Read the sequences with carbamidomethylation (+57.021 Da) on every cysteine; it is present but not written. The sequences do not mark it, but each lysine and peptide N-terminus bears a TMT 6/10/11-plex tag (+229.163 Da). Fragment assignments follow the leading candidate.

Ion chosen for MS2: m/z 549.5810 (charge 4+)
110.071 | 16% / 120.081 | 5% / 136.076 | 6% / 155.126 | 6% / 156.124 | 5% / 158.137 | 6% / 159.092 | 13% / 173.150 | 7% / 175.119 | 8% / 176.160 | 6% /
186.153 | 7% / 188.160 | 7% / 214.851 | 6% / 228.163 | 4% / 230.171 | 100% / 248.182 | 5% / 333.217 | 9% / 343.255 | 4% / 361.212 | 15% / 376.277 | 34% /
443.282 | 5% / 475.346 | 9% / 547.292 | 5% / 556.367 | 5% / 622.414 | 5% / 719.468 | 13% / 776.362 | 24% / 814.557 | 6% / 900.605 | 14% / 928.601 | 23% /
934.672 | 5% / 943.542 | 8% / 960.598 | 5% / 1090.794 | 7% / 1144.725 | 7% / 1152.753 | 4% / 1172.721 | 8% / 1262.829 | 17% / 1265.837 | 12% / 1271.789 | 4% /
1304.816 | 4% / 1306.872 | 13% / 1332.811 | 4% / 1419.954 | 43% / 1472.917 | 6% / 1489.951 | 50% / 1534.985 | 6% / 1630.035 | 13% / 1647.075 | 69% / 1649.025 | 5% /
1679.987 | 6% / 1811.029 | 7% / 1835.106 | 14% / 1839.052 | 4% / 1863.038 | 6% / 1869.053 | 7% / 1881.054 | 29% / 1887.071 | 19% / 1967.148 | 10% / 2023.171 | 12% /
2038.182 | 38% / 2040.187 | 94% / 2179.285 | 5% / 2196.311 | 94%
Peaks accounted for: 376.277 y1 +K | 1090.794 y3 +KK | 1306.872 y5 +SE | 1419.954 y6 +L | 1534.985 y7 +D | 1649.025 y8 +N | 1835.106 y9 +W | 361.212 b1 +M | 547.292 b2 +W | 776.362 b4 +ND | 333.217 a1 | 159.092 immonium W | 230.171 intact tag
Likeliest peptide: MWNDLSEKKK (prob. 0.99)
Modified residues: only the fixed ones
Elemental formula: C88[13C]16H171N19[15N]4O25S
Theoretical neutral mass: 2194.2955 Da
Precursor error: -0.3 ppm
Explained intensity: 29%
Backbone bonds with an ion: 7 of 9
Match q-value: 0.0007
Precursor neutral mass: 2194.295 Da
Order not shown by the fragments: S6-E7

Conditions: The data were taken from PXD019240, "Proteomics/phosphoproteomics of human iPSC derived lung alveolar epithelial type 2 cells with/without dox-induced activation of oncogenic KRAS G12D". Sampled organism(s): Homo sapiens. The proteins had been digested by trypsin. The experiment used Q Exactive HF-X as its mass spectrometer. These are deconvoluted peaks, so an ion of higher charge, the precursor included, can appear at its 1+ m/z.